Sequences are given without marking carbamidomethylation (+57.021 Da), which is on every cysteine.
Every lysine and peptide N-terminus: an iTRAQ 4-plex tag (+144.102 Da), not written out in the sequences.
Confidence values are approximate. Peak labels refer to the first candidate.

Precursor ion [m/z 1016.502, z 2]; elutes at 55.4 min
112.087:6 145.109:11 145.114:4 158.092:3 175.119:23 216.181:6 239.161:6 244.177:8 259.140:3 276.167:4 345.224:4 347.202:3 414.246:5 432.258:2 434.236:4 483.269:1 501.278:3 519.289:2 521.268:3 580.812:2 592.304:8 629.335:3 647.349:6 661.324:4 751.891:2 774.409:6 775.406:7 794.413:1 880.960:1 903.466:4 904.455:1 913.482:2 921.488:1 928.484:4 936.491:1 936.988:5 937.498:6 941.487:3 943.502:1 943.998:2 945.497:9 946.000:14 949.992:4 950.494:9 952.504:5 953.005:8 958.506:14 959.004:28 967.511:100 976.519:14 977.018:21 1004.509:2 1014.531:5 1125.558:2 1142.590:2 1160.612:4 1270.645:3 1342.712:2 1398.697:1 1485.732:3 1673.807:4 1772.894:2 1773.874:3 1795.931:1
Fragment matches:
112.087  imm. R-NH3
145.109  cleaved tag
158.092  y1-NH3
175.119  y1
216.181  a1
244.177  b1
259.140  y2-NH3
276.167  y2
345.224  b2
347.202  y3
414.246  b3-H2O
432.258  b3
434.236  y4
501.278  b4-H2O
519.289  b4
521.268  y5
580.812  b9++
592.304  y6
629.335  b5-H2O
647.349  b5
661.324  y7-H3PO4
751.891  y14-H3PO4++
774.409  y8-H3PO4
775.406  b6
794.413  b14-H3PO4++
903.466  b7
967.511  precursor-H3PO4++
976.519  a8
1004.509  b8
1160.612  b9
1342.712  b11-H3PO4
Top candidate: VTSSQQQTRIS(ph)ASSATR - 0.99
PTMs: phosphorylation on S11; Formula: C75[13C]3H139N27[15N]O33P; Calculated mass: 2030.9868 Da; Matched intensity: 59%; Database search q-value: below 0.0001; Observed mass: 2030.989 Da; Order taken from the database: I10-S11

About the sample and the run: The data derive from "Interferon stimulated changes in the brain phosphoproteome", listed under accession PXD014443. In terms of species, the sample is from Mus musculus. Recorded for this sample: material: primary astrocytes; extract: singly phosphorylated peptides; fraction: 2. Digestion protease: trypsin. Spectrometer: Q Exactive.